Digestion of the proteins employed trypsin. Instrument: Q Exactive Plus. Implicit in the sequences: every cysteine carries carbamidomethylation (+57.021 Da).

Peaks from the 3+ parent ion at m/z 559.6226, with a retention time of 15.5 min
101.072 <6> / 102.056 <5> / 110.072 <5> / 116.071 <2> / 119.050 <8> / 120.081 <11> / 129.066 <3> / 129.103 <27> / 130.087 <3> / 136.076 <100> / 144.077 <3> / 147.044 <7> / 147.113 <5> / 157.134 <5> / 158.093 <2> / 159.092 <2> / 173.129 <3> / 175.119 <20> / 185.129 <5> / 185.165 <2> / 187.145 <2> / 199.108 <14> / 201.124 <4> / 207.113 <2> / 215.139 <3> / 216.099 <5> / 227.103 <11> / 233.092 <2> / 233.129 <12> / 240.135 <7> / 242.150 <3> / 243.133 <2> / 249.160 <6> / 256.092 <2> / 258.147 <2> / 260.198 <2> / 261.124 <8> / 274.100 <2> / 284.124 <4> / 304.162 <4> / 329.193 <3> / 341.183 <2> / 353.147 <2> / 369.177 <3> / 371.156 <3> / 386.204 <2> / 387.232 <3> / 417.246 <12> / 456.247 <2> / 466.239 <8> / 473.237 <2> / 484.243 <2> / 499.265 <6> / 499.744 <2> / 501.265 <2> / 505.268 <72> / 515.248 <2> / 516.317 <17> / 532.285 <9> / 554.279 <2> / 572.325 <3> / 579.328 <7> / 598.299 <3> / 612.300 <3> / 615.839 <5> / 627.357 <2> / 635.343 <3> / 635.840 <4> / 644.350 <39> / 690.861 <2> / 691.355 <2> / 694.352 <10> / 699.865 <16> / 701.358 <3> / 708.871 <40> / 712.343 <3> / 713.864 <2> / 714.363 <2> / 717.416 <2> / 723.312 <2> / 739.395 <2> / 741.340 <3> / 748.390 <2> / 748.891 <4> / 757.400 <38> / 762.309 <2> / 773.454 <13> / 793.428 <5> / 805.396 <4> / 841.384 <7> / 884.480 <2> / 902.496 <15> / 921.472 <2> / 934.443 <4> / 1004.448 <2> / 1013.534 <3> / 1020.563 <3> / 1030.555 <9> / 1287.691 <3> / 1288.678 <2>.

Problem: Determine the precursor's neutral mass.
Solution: First m/z − 1.00728, then × 3: 1675.846 Da.

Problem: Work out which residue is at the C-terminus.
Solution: R, that is, arginine.

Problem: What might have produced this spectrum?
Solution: YPEGSLQEKEVLER [near certain]

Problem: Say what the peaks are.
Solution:
m/z 101.07: Imm-Q
m/z 102.06: Imm-E
m/z 136.08: Imm-Y
m/z 158.09: y1-NH3+
m/z 173.13: internal-SL-CO
m/z 175.12: y1+
m/z 199.11: internal-PE-CO
m/z 201.12: internal-SL
m/z 215.14: internal-LE-CO
m/z 227.10: internal-PE
m/z 233.13: a2+
m/z 240.14: internal-EK-H2O
m/z 242.15: internal-LQ
m/z 243.13: internal-LE
m/z 258.15: internal-EK
m/z 261.12: b2+
m/z 284.12: internal-PEG
m/z 304.16: y2+
m/z 371.16: internal-PEGS
m/z 386.20: internal-QEK
m/z 387.23: y6++
m/z 417.25: y3+
m/z 484.24: internal-PEGSL
m/z 505.27: y13+++
m/z 515.25: internal-QEKE
m/z 516.32: y4+
m/z 572.33: y9++
m/z 612.30: internal-PEGSLQ
m/z 615.84: y10++
m/z 635.34: y11-H2O++
m/z 635.84: y11-NH3++
m/z 644.35: y11++
m/z 699.87: y12-H2O++
m/z 708.87: y12++
m/z 748.39: y13-H2O++
m/z 748.89: y13-NH3++
m/z 757.40: y13++
m/z 773.45: y6+
m/z 884.48: y7-H2O+
m/z 902.50: y7+
m/z 1013.53: y8-NH3+
m/z 1030.56: y8+
m/z 1287.69: y11+